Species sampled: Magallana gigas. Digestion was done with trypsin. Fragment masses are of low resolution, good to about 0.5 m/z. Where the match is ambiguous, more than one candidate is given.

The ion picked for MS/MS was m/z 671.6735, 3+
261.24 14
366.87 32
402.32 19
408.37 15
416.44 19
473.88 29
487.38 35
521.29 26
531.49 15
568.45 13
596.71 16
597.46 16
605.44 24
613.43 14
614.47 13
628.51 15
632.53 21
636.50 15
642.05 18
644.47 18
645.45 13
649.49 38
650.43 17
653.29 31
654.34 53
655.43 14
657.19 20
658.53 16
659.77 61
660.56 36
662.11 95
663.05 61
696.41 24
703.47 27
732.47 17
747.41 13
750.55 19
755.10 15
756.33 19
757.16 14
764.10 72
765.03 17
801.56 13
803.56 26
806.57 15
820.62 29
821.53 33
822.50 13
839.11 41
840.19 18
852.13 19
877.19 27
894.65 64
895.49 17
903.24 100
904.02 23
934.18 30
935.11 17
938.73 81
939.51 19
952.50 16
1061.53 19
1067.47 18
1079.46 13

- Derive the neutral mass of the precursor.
  That works out to 2011.999 Da: (m/z − 1.00728) × 3.

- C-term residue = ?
  Lysine, symbol K.

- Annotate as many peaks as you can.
  m/z 261.24: y2 +NK
m/z 487.38: y4 +IL
m/z 703.47: y6 +TD
m/z 473.88: y8^2+ +DK
m/z 1061.53: y9 +D
m/z 531.49: y9^2+
m/z 632.53: y11^2+ +AM
m/z 839.11: y15^2+
m/z 903.24: y16^2+ +Q
m/z 938.73: y17^2+ +A
m/z 408.37: b4
m/z 521.29: b5 +L
m/z 649.49: b6 +Q
m/z 750.55: b7 +T
m/z 821.53: b8 +A
m/z 952.50: b9 +M
m/z 1067.47: b10 +D
m/z 764.10: b14^2+
m/z 820.62: b15^2+ +I
m/z 877.19: b16^2+ +L
m/z 934.18: b17^2+ +N
m/z 732.47: b7-18
m/z 755.10: b14-18^2+
m/z 803.56: y14^2+ or b8-18
m/z 650.43: b6 isotope
m/z 822.50: b8 isotope

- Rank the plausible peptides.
  HAQALQTAMDDKTDILNK
Posterior probability: 0.99
Other possibilities: none in contention

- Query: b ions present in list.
  b4, b5, b6, b7, b8, b9, b10, b14, b15, b16 and b17.

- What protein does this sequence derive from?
  MICOS complex subunit MIC60 (A0A8W8IMY3), residues 202 to 219 (not unique: other genes encoding it, 4).

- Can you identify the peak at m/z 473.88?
  Assignment for m/z 473.88: y8^2+, i.e. the last 8 residues (DKTDILNK), charge 2+.

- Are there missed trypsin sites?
  Missed cleavage count: 1; located after K12.